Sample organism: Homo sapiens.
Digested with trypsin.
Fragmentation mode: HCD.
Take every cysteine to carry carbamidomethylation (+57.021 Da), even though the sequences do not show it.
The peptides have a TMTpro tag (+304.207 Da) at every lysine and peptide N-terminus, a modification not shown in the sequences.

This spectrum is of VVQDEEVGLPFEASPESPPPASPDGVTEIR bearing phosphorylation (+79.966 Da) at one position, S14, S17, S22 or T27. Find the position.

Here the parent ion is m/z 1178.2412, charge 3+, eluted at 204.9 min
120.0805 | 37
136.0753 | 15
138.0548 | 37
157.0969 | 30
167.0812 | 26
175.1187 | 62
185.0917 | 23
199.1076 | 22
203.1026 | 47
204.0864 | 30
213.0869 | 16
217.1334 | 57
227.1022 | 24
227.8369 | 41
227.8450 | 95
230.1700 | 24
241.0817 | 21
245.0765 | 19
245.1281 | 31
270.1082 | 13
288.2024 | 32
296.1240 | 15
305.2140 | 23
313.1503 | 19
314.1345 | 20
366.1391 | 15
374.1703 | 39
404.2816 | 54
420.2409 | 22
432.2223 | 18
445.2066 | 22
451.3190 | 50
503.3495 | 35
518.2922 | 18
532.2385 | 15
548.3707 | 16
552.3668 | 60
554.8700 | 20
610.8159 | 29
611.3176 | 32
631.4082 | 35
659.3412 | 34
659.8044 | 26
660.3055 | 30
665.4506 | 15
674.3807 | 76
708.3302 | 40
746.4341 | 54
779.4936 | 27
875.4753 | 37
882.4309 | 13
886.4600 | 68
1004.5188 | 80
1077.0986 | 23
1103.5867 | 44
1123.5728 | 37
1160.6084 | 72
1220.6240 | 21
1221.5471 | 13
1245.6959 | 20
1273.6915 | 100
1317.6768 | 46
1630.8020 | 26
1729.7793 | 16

VVQDEEVGLPFEASPESPPPAS(+79.97)PDGVTEIR, modified at S22. It is S22, and not S17, that fits y(12)++ at 659.8044, y(13)++ at 708.3302 and y(11) at 1221.5471. S22 accounts for y(4) at 518.2922, y(6) at 674.3807 and y(8) at 886.4600, which T27 cannot do. Checked against y(12)++ at 659.8044, y(13)++ at 708.3302 and y(11) at 1221.5471: S22 fits, no fit for S14.

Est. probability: 99%
Peaks accounted for: {"y(1) +R": 175.1187, "y(2) +I": 288.2024, "y(4) +TE": 518.2922, "y(6) +GV": 674.3807, "y(8) +PD": 886.4600, "y(11) +PAS(+79.97)": 1221.5471, "y(12)++ +P": 659.8044, "y(13)++ +P": 708.3302, "b(1) +V": 404.2816, "b(2) +V": 503.3495, "b(3) +Q": 631.4082, "b(4) +D": 746.4341, "b(5) +E": 875.4753, "b(6) +E": 1004.5188, "b(7) +V": 1103.5867, "b(8) +G": 1160.6084, "b(9) +L": 1273.6915, "y(11)-H3PO4": 1123.5728, "y(12)-H3PO4": 1220.6240, "y(12)-H3PO4++": 610.8159, "y(13)-H3PO4": 1317.6768, "y(13)-H3PO4++": 659.3412, "y(16)-H3PO4": 1630.8020, "a(9)": 1245.6959, "internal-VG": 157.0969, "internal-SP-H2O": 167.0812, "internal-SP": 185.0917, "internal-PE-CO": 199.1076, "internal-PD": 213.0869, "internal-PF-CO": 217.1334, "internal-PE": 227.1022, "internal-DE": 245.0765, "internal-PF": 245.1281, "internal-PDG": 270.1082, "internal-SPE-H2O": 296.1240, "internal-SPE": 314.1345, "internal-PFE": 374.1703, "internal-PFEA": 445.2066, "internal-PFEAS": 532.2385, "Imm-F": 120.0805, "cleaved tag": 305.2140, "y(12)-H3PO4++ isotope": 611.3176, "y(12)++ isotope": 660.3055}